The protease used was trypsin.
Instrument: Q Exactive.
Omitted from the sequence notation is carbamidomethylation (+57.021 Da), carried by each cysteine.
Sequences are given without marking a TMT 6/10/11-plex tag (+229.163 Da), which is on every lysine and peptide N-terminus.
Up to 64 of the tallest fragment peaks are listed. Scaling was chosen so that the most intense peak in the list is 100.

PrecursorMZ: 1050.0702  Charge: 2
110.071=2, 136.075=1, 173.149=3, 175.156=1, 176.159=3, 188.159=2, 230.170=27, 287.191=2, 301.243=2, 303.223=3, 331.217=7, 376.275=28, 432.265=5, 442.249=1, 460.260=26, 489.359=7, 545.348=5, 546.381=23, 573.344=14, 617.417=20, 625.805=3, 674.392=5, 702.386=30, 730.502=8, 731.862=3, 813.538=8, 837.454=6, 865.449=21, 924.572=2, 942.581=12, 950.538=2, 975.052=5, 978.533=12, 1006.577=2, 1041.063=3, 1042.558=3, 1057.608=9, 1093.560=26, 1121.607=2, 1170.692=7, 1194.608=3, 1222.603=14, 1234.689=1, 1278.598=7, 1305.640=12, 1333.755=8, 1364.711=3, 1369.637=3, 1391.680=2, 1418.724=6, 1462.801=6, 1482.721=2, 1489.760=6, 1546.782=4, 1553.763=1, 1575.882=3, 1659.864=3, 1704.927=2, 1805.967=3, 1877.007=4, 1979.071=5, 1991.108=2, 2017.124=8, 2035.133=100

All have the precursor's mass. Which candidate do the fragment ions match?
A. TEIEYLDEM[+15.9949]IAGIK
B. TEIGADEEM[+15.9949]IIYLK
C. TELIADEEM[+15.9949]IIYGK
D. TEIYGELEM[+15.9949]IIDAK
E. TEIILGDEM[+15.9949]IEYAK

TEIEYLDEM[+15.9949]IAGIK, option A.

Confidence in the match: 99%
Fragment annotation: [(136.075, "Y immonium"), (230.170, "tag ion"), (303.223, "a1"), (331.217, "b1"), (376.275, "y1"), (432.265, "a2"), (442.249, "b2-H2O"), (460.260, "b2"), (489.359, "y2"), (545.348, "a3"), (546.381, "y3"), (573.344, "b3"), (617.417, "y4"), (674.392, "a4"), (702.386, "b4"), (730.502, "y5"), (813.538, "y6-CH4SO"), (837.454, "a5"), (865.449, "b5"), (942.581, "y7-CH4SO"), (950.538, "a6"), (978.533, "b6"), (1006.577, "y7"), (1041.063, "prec-H2O++"), (1057.608, "y8-CH4SO"), (1093.560, "b7"), (1121.607, "y8"), (1170.692, "y9-CH4SO"), (1194.608, "a8"), (1222.603, "b8"), (1234.689, "y9"), (1305.640, "b9-CH4SO"), (1333.755, "y10-CH4SO"), (1369.637, "b9"), (1418.724, "b10-CH4SO"), (1462.801, "y11-CH4SO"), (1482.721, "b10"), (1489.760, "b11-CH4SO"), (1546.782, "b12-CH4SO"), (1553.763, "b11"), (1575.882, "y12-CH4SO"), (1659.864, "b13-CH4SO"), (1704.927, "y13-CH4SO")]